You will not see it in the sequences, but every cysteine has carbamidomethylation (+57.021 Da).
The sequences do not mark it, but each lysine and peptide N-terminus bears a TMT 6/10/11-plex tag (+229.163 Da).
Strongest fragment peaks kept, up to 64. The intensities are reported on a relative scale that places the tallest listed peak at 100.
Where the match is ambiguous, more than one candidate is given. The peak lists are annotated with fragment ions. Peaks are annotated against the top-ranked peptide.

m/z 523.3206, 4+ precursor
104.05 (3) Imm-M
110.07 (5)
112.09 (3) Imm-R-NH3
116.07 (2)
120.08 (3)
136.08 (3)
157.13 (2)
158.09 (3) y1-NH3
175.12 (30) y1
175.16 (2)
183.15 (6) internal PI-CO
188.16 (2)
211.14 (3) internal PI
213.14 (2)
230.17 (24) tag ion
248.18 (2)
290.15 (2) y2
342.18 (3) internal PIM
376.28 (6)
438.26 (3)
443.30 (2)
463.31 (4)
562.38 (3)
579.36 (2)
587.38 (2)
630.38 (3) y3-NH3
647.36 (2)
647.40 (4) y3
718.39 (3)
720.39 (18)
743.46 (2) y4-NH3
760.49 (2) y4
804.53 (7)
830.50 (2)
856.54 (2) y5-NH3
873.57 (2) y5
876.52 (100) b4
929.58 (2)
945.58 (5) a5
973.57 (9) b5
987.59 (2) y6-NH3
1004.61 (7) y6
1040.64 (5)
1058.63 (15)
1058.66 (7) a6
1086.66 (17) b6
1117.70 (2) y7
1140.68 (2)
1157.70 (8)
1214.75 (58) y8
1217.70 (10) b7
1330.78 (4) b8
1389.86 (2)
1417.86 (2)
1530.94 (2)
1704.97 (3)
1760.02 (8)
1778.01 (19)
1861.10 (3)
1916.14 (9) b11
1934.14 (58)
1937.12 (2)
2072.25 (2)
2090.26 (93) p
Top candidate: SKSDPIMLLKDR, probability 0.99
Monoisotopic mass: 2089.2538 Da; Mass error: -0.2 ppm; Bond coverage: 8 of 11; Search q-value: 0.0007; Protein match: Pyruvate dehydrogenase E1 component subunit alpha, somatic form, mitochondrial (PDHA1, P08559); Observed mass: 2089.253 Da; Residues the ladder does not order: S1-D4

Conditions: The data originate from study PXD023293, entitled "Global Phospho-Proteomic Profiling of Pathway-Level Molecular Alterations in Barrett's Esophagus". Organism(s): Homo sapiens. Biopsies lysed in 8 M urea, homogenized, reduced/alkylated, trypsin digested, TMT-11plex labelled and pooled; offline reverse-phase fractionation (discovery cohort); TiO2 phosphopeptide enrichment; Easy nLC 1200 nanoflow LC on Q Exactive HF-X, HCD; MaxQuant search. Sample conditions: material: esophageal biopsy; multiplexed: Barrett's esophagus, paired adjacent normal and non-Barrett's control biopsies. Digestion: trypsin. The spectra were recorded on Q Exactive HF-X. Fragments with a clear isotope pattern were recalculated as singly charged ions.